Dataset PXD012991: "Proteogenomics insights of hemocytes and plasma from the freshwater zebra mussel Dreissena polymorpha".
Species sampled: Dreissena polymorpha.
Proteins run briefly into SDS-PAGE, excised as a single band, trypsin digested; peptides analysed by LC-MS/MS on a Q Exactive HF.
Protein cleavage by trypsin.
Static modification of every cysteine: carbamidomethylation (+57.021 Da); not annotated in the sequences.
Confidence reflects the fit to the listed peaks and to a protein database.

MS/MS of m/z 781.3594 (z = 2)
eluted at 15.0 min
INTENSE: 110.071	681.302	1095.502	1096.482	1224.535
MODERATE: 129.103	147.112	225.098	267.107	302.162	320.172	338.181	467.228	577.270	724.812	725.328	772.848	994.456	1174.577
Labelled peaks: y9 at 1095.502; y10 at 1224.535; imm. H at 110.071; y11++ at 681.302; b9 at 1096.482; b3-H2O at 320.172; y1-H2O at 129.103; b3 at 338.181; y12++ at 724.812; internal SH at 225.098; parent-NH3++ at 772.848; y8 at 994.456; b10++ at 577.270; internal HE at 267.107; b4 at 467.228; y1 at 147.112
Top hit: ISHETNEREGMMK, 0.99
Molecular formula: C62H104N20O23S2; Theoretical neutral mass: 1560.7025 Da; Share of listed intensity explained: 92%; Bonds covered: 8 of 12; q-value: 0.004; Precursor neutral mass: 1560.704 Da